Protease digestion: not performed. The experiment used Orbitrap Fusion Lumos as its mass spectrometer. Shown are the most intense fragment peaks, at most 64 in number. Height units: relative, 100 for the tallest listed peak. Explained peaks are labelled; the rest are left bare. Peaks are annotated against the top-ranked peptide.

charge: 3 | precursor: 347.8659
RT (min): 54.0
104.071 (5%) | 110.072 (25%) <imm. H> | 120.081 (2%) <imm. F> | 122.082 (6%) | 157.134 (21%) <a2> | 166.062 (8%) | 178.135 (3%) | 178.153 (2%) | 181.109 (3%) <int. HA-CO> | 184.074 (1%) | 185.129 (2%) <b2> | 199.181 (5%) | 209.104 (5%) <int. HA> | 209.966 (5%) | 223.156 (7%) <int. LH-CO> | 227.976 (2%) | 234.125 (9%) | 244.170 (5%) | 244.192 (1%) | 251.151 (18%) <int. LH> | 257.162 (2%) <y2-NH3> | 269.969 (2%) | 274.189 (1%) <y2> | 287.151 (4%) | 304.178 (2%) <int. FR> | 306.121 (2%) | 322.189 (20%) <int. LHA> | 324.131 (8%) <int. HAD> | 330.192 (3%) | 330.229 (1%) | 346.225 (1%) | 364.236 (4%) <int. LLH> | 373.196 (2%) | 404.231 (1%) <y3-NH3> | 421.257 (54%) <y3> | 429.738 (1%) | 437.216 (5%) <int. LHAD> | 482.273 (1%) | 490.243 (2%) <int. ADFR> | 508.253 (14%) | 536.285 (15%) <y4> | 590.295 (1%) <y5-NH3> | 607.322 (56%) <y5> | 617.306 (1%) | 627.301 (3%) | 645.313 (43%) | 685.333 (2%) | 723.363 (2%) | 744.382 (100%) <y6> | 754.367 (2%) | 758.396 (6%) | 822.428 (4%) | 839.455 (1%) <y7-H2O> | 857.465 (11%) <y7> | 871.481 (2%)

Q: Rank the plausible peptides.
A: {"ALLHADFRV": 0.99}

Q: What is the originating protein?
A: tRNA (guanine(26)-N(2))-dimethyltransferase (TRMT1, Q9NXH9), residues 468 to 476.

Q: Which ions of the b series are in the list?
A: b2.

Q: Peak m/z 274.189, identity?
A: m/z 274.189 is due to y2, that is, the last 2 residues (RV), charge 1+.